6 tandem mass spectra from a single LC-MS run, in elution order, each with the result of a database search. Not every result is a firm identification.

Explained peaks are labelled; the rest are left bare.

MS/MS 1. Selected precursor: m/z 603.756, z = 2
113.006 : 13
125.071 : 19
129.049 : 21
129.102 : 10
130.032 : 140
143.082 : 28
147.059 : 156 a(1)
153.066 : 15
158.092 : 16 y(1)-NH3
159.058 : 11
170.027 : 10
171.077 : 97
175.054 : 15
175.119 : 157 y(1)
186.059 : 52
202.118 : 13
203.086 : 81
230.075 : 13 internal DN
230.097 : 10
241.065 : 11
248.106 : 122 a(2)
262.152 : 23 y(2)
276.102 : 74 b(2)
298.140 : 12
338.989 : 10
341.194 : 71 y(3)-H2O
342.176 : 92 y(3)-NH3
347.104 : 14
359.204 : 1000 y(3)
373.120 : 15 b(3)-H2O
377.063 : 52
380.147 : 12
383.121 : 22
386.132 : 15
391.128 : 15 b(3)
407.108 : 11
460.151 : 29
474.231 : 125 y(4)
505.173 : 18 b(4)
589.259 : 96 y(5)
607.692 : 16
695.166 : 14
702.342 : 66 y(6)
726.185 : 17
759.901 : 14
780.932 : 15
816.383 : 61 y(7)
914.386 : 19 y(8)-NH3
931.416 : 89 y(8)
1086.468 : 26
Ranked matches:
1. C[+71.0371]TDNLDDPSR (75%)
Observed mass: 1205.497 Da

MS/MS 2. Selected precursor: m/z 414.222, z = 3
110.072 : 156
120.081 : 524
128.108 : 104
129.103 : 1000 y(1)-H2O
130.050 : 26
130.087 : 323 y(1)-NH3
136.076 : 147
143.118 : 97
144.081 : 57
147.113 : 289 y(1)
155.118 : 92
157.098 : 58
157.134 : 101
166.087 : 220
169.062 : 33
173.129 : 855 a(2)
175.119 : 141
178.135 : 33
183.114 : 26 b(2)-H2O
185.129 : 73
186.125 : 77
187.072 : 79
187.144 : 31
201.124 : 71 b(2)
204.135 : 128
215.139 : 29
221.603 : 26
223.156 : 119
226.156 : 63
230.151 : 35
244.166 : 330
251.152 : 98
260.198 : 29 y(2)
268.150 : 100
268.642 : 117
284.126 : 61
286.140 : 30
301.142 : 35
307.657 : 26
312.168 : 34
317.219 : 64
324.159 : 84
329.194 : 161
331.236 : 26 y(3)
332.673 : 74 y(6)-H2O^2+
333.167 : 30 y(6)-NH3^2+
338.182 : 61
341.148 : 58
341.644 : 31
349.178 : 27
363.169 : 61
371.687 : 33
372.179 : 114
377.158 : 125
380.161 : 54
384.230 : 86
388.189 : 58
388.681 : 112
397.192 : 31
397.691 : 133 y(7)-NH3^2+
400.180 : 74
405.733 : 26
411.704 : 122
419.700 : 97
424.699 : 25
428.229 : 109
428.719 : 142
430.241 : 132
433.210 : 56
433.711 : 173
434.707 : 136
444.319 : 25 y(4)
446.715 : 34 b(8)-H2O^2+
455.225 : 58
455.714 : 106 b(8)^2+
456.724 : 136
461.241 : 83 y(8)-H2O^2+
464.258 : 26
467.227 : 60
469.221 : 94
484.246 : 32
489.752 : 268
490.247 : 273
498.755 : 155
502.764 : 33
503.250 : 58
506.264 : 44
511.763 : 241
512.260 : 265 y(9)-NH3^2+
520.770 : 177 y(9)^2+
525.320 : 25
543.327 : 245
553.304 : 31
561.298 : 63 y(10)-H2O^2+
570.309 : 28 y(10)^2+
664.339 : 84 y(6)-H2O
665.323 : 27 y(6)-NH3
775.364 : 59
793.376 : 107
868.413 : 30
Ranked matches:
1. TVTKEEALAIK, carrying a potassium ion in place of a proton (+37.956 Da) at an undetermined site (90%)
Observed mass: 1239.644 Da

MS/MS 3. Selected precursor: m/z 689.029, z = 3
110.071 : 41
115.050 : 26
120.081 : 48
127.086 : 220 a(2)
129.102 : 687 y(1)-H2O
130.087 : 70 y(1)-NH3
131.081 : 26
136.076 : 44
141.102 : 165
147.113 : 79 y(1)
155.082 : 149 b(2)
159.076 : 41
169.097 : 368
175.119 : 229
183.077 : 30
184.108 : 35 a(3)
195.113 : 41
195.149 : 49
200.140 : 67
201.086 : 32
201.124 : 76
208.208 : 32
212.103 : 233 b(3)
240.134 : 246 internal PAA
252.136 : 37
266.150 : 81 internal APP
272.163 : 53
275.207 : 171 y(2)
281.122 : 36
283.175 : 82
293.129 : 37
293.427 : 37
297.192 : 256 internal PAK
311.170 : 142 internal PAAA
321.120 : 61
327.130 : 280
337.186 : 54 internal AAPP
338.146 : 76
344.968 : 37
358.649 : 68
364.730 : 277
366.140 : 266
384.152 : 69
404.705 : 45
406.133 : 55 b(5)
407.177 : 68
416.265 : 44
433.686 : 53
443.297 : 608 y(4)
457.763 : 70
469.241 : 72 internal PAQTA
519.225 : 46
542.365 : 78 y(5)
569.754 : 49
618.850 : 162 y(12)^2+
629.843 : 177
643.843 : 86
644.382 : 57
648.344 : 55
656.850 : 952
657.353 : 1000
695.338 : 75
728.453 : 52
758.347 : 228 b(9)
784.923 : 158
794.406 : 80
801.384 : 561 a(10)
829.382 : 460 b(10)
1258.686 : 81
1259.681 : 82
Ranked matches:
1. GPGGDIPAAAPPAQTAEVPAKK and a sodium ion in place of a proton (+21.982 Da), position not fixed by the fragments (40%)
Observed mass: 2064.065 Da

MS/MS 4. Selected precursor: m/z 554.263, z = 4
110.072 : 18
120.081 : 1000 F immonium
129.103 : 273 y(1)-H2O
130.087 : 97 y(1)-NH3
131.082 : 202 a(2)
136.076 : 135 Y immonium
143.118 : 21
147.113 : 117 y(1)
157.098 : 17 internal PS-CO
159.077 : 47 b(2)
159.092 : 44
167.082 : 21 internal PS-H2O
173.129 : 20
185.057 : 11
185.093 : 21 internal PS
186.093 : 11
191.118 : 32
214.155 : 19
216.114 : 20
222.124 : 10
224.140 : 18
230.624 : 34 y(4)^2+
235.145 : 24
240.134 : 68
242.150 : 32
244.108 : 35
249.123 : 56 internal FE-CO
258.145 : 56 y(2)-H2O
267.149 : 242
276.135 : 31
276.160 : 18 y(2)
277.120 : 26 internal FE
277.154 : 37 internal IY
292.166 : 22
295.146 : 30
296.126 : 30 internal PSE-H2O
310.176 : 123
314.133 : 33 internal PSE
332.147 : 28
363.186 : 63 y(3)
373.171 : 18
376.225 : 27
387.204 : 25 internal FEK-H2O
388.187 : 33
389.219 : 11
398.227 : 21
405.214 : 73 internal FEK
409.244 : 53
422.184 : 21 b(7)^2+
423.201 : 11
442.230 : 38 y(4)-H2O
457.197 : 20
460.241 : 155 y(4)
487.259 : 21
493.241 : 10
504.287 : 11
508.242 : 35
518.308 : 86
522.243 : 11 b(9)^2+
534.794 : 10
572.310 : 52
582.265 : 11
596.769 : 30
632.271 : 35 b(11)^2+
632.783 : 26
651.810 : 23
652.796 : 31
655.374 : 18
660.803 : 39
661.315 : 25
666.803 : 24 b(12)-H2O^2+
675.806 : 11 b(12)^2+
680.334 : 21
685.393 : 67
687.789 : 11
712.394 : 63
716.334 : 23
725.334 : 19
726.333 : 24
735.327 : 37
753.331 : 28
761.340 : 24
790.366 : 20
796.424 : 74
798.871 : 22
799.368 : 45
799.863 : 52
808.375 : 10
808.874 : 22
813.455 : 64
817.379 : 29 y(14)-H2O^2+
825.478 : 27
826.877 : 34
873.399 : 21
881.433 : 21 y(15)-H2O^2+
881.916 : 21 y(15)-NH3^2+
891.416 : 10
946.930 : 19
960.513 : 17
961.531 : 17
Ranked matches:
1. SAFEKLESIYGSFEKPSEK with a calcium ion in place of two protons (+37.947 Da) (unlocalised) (90%)
Observed mass: 2213.023 Da

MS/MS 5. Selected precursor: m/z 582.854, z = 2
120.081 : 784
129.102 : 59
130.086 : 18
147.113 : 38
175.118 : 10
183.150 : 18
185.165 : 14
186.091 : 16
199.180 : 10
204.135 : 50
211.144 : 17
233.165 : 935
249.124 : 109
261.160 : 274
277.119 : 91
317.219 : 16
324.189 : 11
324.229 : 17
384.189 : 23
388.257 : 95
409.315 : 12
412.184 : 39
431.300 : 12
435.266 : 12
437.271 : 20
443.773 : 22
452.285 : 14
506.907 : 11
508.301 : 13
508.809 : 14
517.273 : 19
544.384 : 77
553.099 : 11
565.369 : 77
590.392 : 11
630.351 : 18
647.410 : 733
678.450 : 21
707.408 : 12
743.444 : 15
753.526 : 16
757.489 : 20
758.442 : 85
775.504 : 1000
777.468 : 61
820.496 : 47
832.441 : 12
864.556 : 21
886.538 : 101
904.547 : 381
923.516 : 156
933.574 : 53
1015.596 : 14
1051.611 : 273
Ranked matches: unassigned
Observed mass: 1163.693 Da

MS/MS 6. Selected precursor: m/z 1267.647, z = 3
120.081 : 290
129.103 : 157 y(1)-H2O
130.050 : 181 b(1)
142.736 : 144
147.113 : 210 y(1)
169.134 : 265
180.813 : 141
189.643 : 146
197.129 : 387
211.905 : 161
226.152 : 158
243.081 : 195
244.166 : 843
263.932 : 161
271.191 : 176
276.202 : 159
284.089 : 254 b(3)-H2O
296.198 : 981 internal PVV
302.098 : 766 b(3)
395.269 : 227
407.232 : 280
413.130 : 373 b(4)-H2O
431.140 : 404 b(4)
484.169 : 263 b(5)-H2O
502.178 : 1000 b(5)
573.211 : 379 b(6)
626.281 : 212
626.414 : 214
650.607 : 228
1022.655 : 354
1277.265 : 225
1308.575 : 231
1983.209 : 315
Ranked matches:
1. [+42.0106]-SGDEAAPVVVPPPVAEPAAIPEDMDLM[+15.9949]TALELTLRK (25%)
2. [+42.0106]-SGDEAAPVVVPPPVAEPAAIPEDM[+15.9949]DLMTALELTLRK (10%)
Observed mass: 3799.919 Da

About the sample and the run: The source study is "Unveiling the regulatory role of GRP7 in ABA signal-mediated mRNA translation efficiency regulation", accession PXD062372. The sample was sourced from Arabidopsis thaliana. Sample details: material: seedlings, 3 days old; strain: Col-0; genotype: pACTIN2::FLAG-eL18y transgenic; extract: anti-FLAG immunoprecipitate; method: in-gel digest, nanoLC-MS/MS Q Exactive. Digested with trypsin. Fragmented using HCD.